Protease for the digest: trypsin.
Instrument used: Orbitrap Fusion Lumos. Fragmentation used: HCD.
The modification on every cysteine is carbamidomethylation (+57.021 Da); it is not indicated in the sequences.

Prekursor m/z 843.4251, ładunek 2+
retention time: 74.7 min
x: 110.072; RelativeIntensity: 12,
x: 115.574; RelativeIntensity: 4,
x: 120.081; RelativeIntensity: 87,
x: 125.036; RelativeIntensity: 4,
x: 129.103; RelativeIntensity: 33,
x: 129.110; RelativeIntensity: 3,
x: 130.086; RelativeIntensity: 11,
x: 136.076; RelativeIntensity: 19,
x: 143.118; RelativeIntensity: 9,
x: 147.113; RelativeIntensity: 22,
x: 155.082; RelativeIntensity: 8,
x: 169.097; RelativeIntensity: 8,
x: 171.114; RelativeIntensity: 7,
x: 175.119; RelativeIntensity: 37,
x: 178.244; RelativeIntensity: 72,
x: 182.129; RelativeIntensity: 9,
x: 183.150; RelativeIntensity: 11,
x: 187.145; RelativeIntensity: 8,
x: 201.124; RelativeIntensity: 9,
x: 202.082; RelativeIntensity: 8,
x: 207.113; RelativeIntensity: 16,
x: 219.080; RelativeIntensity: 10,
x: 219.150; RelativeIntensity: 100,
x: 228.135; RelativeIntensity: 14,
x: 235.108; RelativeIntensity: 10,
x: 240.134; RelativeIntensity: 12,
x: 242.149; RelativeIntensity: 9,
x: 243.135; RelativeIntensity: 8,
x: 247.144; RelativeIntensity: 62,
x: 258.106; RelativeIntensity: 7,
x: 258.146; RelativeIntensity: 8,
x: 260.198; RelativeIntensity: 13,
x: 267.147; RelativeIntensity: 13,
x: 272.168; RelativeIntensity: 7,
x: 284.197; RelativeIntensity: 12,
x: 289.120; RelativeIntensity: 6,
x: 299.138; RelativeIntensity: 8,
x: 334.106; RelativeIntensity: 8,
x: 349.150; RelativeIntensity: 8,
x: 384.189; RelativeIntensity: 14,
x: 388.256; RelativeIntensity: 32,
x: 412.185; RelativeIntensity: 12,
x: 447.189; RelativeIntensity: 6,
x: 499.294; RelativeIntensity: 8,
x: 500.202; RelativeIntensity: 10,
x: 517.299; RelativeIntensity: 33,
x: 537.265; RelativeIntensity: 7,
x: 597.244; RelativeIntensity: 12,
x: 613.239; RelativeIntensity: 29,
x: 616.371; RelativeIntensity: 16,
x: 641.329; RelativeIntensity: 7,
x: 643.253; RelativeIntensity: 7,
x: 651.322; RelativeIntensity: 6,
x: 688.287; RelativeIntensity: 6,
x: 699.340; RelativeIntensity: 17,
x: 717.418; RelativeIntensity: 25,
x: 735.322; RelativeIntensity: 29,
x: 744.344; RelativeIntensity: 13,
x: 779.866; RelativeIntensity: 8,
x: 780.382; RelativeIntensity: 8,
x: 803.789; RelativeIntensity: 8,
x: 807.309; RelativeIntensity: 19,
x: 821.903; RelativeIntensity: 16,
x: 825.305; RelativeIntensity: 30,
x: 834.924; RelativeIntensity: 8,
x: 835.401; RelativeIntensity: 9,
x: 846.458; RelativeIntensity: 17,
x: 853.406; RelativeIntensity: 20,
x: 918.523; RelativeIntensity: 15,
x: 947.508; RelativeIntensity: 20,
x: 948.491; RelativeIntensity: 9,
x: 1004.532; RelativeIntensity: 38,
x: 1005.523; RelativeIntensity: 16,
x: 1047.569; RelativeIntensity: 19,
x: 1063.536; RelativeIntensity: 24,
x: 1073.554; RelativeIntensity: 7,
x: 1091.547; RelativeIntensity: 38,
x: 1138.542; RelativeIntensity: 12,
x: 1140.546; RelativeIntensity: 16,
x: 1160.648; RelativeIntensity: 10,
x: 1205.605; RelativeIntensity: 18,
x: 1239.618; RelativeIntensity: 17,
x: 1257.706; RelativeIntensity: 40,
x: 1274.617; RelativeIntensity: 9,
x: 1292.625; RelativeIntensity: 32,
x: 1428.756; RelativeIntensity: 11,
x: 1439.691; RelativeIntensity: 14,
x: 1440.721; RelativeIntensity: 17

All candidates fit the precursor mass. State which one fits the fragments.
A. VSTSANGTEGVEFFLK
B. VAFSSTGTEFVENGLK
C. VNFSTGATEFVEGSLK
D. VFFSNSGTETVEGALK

D
Compare the matched b and y ions: 2 for A, 4 for B, 2 for C and 14 for D.

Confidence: almost certain, 99%
Assignments: 120.081 = imm(F) | 129.103 = y(1)-18 | 130.086 = y(1)-17 | 147.113 = y(1) | 219.150 = a(2) | 242.149 = internal GAL | 247.144 = b(2) | 260.198 = y(2) | 349.150 = internal FSN | 388.256 = y(4) | 499.294 = y(5)-18 | 517.299 = y(5) | 616.371 = y(6) | 717.418 = y(7) | 834.924 = p-17(2+) | 846.458 = y(8) | 947.508 = y(9) | 1004.532 = y(10) | 1073.554 = y(11)-18 | 1091.547 = y(11) | 1205.605 = y(12) | 1274.617 = y(13)-18 | 1292.625 = y(13) | 1439.691 = y(14)